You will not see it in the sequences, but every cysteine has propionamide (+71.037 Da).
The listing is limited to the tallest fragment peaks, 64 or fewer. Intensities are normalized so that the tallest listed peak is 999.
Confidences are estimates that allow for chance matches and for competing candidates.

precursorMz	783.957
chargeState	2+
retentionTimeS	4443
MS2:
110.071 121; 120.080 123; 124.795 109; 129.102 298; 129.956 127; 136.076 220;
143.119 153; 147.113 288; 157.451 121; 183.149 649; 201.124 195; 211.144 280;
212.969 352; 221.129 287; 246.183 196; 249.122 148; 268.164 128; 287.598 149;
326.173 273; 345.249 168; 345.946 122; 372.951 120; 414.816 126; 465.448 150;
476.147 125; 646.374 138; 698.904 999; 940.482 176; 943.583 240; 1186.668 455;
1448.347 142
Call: GIPLDQGSELLVVVK
Confidence: 99%
Modifications: none
Backbone bonds with an ion: 7 of 14
From protein: Dysferlin (DYSF, A6QQP7)
Species: Bos taurus
Observed mass: 1565.899 Da
Residues the ladder does not order: G1-I2, D5-Q6, G7-V12
Fragment annotation: 129.102: y1-H2O | 143.119: a2 | 147.113: y1 | 246.183: y2 | 268.164: b3 | 326.173: PLD internal | 345.249: y3 | 698.904: y13++ | 943.583: y9 | 1186.668: y11

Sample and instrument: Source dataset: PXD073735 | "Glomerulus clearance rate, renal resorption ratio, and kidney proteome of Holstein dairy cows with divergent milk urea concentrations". Taxon: Bos taurus. Protease: trypsin. Note that the instrument was Q Exactive HF.